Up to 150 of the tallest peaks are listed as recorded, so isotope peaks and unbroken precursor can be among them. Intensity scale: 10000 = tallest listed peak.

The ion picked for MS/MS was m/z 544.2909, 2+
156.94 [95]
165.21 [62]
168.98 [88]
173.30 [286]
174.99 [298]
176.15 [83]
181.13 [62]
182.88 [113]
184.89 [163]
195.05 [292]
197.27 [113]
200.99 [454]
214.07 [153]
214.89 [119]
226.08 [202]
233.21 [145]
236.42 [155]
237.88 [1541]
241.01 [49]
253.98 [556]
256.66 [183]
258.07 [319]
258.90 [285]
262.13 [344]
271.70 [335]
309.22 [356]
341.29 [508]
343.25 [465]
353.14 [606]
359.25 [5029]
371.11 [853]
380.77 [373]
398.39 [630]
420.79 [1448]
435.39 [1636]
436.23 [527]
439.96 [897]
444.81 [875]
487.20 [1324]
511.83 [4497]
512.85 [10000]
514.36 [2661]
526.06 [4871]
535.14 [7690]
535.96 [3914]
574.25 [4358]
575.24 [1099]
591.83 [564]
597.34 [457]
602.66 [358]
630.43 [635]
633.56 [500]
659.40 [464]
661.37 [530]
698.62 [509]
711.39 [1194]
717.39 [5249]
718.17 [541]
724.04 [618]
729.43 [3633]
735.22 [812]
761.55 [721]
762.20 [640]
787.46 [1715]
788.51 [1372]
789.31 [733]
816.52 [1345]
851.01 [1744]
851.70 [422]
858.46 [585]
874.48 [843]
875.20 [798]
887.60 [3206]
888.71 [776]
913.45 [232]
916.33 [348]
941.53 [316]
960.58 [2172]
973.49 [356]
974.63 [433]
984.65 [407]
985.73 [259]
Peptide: ISAVE[Methyl]SQPSR (prob. 90%)
Mods: methylation on E5
Elemental formula: C45H78N14O17
Calculated mass: 1086.5669 Da
Intensity explained: 44%
Bond coverage: 9 of 9
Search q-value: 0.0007
Taxon: Homo sapiens
Measured neutral mass: 1086.567 Da
Matched peaks: a2+ = 173.30 | y2+ = 262.13 | y3-H2O+ = 341.29 | a4+ = 343.25 | b4-H2O+ = 353.14 | y3+ = 359.25 | b4+ = 371.11 | y8-H2O++ = 435.39 | y4+ = 487.20 | b5+ = 514.36 | p-H2O++ = 535.14 | y5+ = 574.25 | y5+ isotope = 575.24 | b7-H2O+ = 711.39 | y6+ = 717.39 | b7+ = 729.43 | y7+ = 816.52 | y8+ = 887.60 | y8+ isotope = 888.71 | b9+ = 913.45 | y9+ = 974.63

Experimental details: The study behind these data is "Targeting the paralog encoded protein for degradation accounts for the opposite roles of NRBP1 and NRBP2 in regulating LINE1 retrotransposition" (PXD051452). The sample was sourced from Homo sapiens. Sample conditions: strain: MCF-7; material: cells; extract: immunoprecipitate, in-gel trypsin digest. Peptides were generated by digestion with trypsin. Expect fragment mass errors of up to 0.5 m/z.